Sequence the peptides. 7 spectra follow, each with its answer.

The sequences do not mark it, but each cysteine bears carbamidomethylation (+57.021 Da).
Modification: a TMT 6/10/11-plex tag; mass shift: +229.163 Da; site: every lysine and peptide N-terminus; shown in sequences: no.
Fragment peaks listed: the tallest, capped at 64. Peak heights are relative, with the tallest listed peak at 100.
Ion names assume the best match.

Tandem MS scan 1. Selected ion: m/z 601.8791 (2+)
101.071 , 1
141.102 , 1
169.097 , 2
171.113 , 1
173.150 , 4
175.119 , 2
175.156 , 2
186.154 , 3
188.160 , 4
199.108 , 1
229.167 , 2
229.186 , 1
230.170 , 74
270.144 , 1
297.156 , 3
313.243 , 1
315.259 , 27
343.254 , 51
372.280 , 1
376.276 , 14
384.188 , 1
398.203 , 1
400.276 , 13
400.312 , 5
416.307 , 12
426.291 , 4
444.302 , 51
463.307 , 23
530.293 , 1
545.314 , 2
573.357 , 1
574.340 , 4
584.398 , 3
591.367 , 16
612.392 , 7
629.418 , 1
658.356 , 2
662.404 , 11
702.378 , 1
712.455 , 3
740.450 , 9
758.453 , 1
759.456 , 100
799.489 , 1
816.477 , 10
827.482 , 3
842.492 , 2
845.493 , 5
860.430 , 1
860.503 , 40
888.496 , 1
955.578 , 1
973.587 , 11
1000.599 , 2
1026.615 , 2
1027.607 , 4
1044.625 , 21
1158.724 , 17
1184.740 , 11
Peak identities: {"376.276": "y1", "463.307": "y2", "591.367": "y3", "662.404": "y4", "759.456": "y5", "860.503": "y6", "343.254": "b1", "444.302": "b2", "612.392": "b4", "740.450": "b5", "827.482": "b6", "573.357": "y3-H2O", "574.340": "y3-NH3", "842.492": "y6-H2O", "426.291": "b2-H2O", "315.259": "a1", "416.307": "a2", "584.398": "a4", "712.455": "a5", "799.489": "a6", "141.102": "int PA-CO", "169.097": "int PA", "171.113": "int TP-CO", "199.108": "int TP", "270.144": "int TPA", "297.156": "int PAQ", "384.188": "int PAQS", "398.203": "int TPAQ", "101.071": "immonium Q", "230.170": "cleaved tag"}
Top candidate: LTPAQSK (99%)
Theoretical neutral mass: 1201.7436 Da; Error: +0.0 ppm; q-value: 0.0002

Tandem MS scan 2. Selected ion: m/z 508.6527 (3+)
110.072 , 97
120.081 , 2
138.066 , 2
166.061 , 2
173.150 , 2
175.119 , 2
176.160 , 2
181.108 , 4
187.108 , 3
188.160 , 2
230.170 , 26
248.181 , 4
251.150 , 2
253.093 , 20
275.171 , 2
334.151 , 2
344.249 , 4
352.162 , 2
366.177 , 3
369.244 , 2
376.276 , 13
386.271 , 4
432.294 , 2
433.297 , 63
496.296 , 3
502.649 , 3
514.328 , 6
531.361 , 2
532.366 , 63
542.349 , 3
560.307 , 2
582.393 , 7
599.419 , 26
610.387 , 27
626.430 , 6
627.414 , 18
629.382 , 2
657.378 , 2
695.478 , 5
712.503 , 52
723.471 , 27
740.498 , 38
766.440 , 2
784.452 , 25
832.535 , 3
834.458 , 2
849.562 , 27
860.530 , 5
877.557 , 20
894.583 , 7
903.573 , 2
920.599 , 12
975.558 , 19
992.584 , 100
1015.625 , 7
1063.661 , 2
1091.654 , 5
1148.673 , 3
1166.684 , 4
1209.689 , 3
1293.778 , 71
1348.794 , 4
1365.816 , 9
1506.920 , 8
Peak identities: {"376.276": "y1", "433.297": "y2", "532.366": "y3", "784.452": "y5", "386.271": "b1", "514.328": "b3", "627.414": "b4", "740.498": "b5", "877.557": "b6", "992.584": "b7", "1091.654": "b8", "1148.673": "b9", "629.382": "y4-H2O", "766.440": "y5-H2O", "610.387": "b4-NH3", "723.471": "b5-NH3", "860.530": "b6-NH3", "975.558": "b7-NH3", "599.419": "a4", "712.503": "a5", "849.562": "a6", "1063.661": "a8", "502.649": "precursor-H2O+++", "251.150": "int LH", "253.093": "int HD", "352.162": "int HDV", "366.177": "int LHD", "110.072": "immonium H", "230.170": "cleaved tag"}
Top candidate: RAGLLHDVGK (99%)
Theoretical neutral mass: 1522.9349 Da; Error: +0.9 ppm; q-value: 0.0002

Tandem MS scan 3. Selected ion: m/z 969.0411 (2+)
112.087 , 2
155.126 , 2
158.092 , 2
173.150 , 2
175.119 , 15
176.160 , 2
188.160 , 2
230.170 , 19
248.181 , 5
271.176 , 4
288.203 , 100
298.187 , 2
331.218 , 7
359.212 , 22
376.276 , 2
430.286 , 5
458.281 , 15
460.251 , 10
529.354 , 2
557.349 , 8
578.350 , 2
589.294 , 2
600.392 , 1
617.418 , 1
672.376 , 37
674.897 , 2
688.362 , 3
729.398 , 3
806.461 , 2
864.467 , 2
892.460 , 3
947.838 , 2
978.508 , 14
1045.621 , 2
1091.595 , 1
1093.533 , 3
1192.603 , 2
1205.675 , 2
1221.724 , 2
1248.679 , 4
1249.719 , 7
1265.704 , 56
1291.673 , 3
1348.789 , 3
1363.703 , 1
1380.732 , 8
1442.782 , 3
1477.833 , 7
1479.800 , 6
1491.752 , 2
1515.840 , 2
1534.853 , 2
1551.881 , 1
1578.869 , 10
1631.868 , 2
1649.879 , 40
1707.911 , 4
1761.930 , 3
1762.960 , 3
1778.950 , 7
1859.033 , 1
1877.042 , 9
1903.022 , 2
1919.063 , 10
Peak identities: {"175.119": "y1", "288.203": "y2", "460.251": "y4", "589.294": "y5", "688.362": "y6", "1045.621": "y7", "1265.704": "y9", "1380.732": "y10", "1479.800": "y11", "1578.869": "y12", "359.212": "b1", "458.281": "b2", "557.349": "b3", "672.376": "b4", "729.398": "b5", "892.460": "b6", "1249.719": "b7", "1348.789": "b8", "674.897": "b8++", "1477.833": "b9", "1534.853": "b10", "1649.879": "b11", "1762.960": "b12", "158.092": "y1-NH3", "271.176": "y2-NH3", "1248.679": "y9-NH3", "1363.703": "y10-NH3", "1631.868": "b11-H2O", "331.218": "a1", "430.286": "a2", "529.354": "a3", "864.467": "a6", "1221.724": "a7", "578.350": "int GYK", "112.087": "immonium R-NH3", "230.170": "cleaved tag"}
Top candidate: EVVDGYKVEGDLR (99%)
Theoretical neutral mass: 1936.0671 Da; Error: +0.3 ppm; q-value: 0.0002

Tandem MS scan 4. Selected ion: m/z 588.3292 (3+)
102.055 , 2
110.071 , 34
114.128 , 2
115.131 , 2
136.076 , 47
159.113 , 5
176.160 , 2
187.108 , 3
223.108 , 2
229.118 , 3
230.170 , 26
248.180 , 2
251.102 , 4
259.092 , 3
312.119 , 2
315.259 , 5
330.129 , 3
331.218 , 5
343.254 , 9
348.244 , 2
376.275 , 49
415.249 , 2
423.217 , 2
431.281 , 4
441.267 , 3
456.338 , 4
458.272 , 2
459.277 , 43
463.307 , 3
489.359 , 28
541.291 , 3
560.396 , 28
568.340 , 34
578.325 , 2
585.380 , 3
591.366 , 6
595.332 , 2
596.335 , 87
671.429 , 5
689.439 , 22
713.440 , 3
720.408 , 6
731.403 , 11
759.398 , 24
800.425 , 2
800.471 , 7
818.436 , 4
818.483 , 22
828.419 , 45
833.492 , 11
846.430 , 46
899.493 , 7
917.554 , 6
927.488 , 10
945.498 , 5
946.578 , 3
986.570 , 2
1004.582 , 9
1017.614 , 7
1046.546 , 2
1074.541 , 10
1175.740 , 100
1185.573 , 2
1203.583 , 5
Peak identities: {"376.275": "y1", "489.359": "y2", "560.396": "y3", "689.439": "y4", "818.483": "y5", "917.554": "y6", "1004.582": "y7", "331.218": "b1", "459.277": "b2", "596.335": "b3", "759.398": "b4", "846.430": "b5", "945.498": "b6", "1074.541": "b7", "1203.583": "b8", "671.429": "y4-H2O", "800.471": "y5-H2O", "986.570": "y7-H2O", "441.267": "b2-H2O", "578.325": "b3-H2O", "828.419": "b5-H2O", "927.488": "b6-H2O", "1185.573": "b8-H2O", "431.281": "a2", "568.340": "a3", "731.403": "a4", "818.436": "a5", "1046.546": "a7", "159.113": "int SV-CO", "187.108": "int SV", "223.108": "int YS-CO", "229.118": "int VE", "251.102": "int YS", "259.092": "int EE", "312.119": "int EEA-H2O", "330.129": "int EEA", "102.055": "immonium E", "110.071": "immonium H", "136.076": "immonium Y", "230.170": "cleaved tag"}
Top candidate: TQHYSVEEAIK (99%)
Theoretical neutral mass: 1761.9667 Da; Error: -0.5 ppm; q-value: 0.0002

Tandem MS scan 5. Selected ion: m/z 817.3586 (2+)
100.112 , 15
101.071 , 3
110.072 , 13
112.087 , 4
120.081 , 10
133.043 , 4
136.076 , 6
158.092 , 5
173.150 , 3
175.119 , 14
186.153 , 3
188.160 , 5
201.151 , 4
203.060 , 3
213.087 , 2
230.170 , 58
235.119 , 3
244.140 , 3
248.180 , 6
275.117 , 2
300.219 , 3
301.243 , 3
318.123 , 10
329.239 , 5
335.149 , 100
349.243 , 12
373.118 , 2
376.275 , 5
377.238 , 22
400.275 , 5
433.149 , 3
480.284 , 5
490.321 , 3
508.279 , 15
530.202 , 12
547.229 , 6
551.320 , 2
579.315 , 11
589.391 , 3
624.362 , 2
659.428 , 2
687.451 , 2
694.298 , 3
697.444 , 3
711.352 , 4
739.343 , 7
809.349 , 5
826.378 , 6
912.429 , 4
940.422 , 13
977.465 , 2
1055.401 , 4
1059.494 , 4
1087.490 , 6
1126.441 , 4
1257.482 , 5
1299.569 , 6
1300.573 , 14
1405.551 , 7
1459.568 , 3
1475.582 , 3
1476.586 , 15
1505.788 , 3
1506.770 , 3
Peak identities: {"175.119": "y1", "335.149": "y2", "547.229": "y4", "694.298": "y5", "1055.401": "y8", "1126.441": "y9", "1257.482": "y10", "377.238": "b1", "508.279": "b2", "579.315": "b3", "739.343": "b4", "826.378": "b5", "940.422": "b6", "1087.490": "b7", "1299.569": "b9", "158.092": "y1-NH3", "318.123": "y2-NH3", "433.149": "y3-NH3", "530.202": "y4-NH3", "349.243": "a1", "480.284": "a2", "551.320": "a3", "711.352": "a4", "912.429": "a6", "1059.494": "a7", "213.087": "int PD", "373.118": "int PDC", "112.087": "immonium R-NH3", "120.081": "immonium F", "133.043": "immonium C(cam)", "230.170": "cleaved tag"}
Top candidate: FMACSNFPDCR (99%)
Theoretical neutral mass: 1632.7050 Da; Error: -1.4 ppm; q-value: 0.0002

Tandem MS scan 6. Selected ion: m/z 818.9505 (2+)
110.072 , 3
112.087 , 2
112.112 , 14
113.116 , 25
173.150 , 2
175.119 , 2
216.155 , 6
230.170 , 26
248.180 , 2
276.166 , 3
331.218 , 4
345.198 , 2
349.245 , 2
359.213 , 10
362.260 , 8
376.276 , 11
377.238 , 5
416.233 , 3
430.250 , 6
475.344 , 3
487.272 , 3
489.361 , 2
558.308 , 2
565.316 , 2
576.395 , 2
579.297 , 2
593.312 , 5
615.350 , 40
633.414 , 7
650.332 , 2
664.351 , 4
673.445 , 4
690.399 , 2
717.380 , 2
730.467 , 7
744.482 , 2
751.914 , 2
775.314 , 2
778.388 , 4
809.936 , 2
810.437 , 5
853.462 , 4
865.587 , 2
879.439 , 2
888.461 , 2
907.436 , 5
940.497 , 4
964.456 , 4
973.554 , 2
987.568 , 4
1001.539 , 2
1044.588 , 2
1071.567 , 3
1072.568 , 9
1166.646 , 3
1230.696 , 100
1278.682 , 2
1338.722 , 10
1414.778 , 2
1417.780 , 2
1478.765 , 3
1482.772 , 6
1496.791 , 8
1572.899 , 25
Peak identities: {"376.276": "y1", "489.361": "y2", "576.395": "y3", "633.414": "y4", "1278.682": "y10", "359.213": "b1", "487.272": "b2", "558.308": "b3", "940.497": "b7-CH4SO", "331.218": "a1", "810.437": "precursor-NH3++", "230.170": "cleaved tag"}
Top candidate: EQAM[Oxidation]LADGSIK (90%)
Theoretical neutral mass: 1635.8908 Da; Error: -2.6 ppm; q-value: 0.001

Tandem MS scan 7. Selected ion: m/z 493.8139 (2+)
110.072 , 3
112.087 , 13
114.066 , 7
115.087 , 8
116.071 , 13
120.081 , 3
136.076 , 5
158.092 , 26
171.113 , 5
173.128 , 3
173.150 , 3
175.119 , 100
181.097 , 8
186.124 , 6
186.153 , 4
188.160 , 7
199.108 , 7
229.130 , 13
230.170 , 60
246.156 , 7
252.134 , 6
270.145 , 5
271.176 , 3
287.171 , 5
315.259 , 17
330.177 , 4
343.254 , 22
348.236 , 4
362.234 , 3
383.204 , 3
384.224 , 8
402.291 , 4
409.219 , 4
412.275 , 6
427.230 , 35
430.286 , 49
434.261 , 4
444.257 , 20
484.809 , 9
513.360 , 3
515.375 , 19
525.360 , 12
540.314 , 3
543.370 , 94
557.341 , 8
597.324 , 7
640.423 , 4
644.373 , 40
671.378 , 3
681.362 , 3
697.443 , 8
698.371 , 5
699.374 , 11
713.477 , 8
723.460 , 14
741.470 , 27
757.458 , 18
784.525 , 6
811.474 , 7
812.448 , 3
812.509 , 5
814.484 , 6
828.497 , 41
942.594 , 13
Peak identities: {"175.119": "y1", "246.156": "y2", "444.257": "y4", "557.341": "y5", "644.373": "y6", "343.254": "b1", "430.286": "b2", "543.370": "b3", "640.423": "b4", "741.470": "b5", "812.509": "b6", "158.092": "y1-NH3", "229.130": "y2-NH3", "330.177": "y3-NH3", "427.230": "y4-NH3", "540.314": "y5-NH3", "412.275": "b2-H2O", "525.360": "b3-H2O", "723.460": "b5-H2O", "315.259": "a1", "402.291": "a2", "515.375": "a3", "713.477": "a5", "484.809": "precursor-H2O++", "171.113": "int PT-CO", "181.097": "int PT-H2O", "199.108": "int PT", "252.134": "int PTA-H2O", "270.145": "int PTA", "112.087": "immonium R-NH3", "230.170": "cleaved tag"}
Top candidate: LSLPTAR (99%)
Theoretical neutral mass: 985.6123 Da; Error: +0.9 ppm; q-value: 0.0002

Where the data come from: Sample origin: Staphylococcus aureus. The enzyme used for digestion was trypsin. The instrument in this experiment was Q Exactive.